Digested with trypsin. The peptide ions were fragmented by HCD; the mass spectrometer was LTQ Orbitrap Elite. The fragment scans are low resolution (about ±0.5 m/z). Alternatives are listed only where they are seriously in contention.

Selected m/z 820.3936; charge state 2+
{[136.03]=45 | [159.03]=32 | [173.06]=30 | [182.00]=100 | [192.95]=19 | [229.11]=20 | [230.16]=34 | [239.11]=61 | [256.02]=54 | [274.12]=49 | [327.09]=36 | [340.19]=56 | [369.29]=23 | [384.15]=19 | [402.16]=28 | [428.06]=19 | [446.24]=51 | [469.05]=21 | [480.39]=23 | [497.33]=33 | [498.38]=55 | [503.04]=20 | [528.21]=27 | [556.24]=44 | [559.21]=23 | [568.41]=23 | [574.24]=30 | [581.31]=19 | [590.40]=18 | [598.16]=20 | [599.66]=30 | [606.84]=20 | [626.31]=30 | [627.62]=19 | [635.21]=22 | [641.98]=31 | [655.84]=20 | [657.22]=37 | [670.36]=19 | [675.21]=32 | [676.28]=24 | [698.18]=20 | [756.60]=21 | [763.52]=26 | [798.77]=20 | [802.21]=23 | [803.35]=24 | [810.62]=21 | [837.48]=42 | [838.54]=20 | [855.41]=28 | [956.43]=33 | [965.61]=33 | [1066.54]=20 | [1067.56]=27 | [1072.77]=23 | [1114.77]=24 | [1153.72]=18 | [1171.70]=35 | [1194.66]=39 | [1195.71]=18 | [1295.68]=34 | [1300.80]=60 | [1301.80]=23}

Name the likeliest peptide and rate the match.
GDTATGATKPATVETGY, 99%

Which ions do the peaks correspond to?
136.03 → immonium Y
173.06 → b2
182.00 → y1
239.11 → y2
274.12 → b3
327.09 → b4-H2O
340.19 → y3
446.24 → b5
556.24 → b7-H2O
568.41 → y5
574.24 → b7
803.35 → b9
837.48 → y8
838.54 → y8+i
965.61 → y9
1066.54 → y10
1171.70 → b13
1194.66 → y12
1195.71 → y12+i
1295.68 → y13
1300.80 → b14
1301.80 → b14+i

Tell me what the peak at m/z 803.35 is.
You are looking at b9 at m/z 803.35, which corresponds to the first 9 residues (GDTATGATK), charge 1+.